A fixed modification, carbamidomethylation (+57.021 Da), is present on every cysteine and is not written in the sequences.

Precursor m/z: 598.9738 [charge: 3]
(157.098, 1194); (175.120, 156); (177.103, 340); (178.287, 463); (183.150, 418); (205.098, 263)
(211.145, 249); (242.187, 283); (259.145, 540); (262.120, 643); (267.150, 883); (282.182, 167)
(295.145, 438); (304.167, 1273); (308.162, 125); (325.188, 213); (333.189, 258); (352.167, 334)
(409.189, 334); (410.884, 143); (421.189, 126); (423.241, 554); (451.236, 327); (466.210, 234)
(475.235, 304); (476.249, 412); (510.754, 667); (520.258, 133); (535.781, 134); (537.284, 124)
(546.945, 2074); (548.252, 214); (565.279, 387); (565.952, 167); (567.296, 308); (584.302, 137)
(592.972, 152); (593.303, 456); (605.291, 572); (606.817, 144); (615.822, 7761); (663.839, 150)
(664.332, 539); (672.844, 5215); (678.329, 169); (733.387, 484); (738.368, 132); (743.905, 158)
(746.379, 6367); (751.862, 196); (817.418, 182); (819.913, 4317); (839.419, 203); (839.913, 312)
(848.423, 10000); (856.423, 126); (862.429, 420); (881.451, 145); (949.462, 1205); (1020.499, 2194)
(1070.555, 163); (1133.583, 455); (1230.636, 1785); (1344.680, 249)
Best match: VGFFNPIASEKEE(+14.02)GTR
Conf.: 85%
Other possibilities: another sequence or form, 15%
Mods: methylation on E13; Formula: C80H123N21O26; Error: +2.6 ppm; Bond coverage: 14 of 15; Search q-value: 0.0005; Protein match: Small ribosomal subunit protein bS16 (rpsP, P0A7T5); Location: 36-51; Organism: Escherichia coli; Measured neutral mass: 1793.900 Da
Interpreted peaks: 157.098 -> b2; 175.120 -> y1; 177.103 -> int. GF-28; 183.150 -> int. PI-28; 205.098 -> int. GF; 211.145 -> int. PI; 262.120 -> int. FN; 267.150 -> int. FF-28; 282.182 -> int. PIA; 295.145 -> int. FF; 304.167 -> b3; 325.188 -> int. NPI; 333.189 -> y3; 352.167 -> int. GFF; 409.189 -> int. FFN; 423.241 -> a4; 451.236 -> b4; 466.210 -> int. GFFN; 475.235 -> y8^2; 476.249 -> y4; 510.754 -> y9^2; 537.284 -> a5; 546.945 -> y14^3; 548.252 -> b5-17; 565.279 -> b5; 565.952 -> y15^3; 567.296 -> y10^2; 592.972 -> parent-18^3; 593.303 -> parent-17^3; 605.291 -> y5; 606.817 -> y11-18^2; 615.822 -> y11^2; 663.839 -> y12-18^2; 664.332 -> y12-17^2; 672.844 -> y12^2; 733.387 -> y6; 746.379 -> y13^2; 751.862 -> b14-17^2; 819.913 -> y14^2; 839.419 -> y15-18^2; 839.913 -> y15-17^2; 848.423 -> y15^2; 862.429 -> y7; 949.462 -> y8; 1020.499 -> y9; 1133.583 -> y10; 1230.636 -> y11; 1344.680 -> y12

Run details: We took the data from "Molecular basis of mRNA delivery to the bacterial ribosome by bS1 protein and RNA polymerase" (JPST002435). The specimen is from Escherichia coli. Whole-cell cross-linking of E. coli, RpoB pull-down, digestion, peptide size-exclusion chromatography fractionation; LC-MS/MS on Orbitrap Fusion Lumos. Peptides were generated by digestion with trypsin. Instrument and fragmentation method: Orbitrap Fusion Lumos, HCD.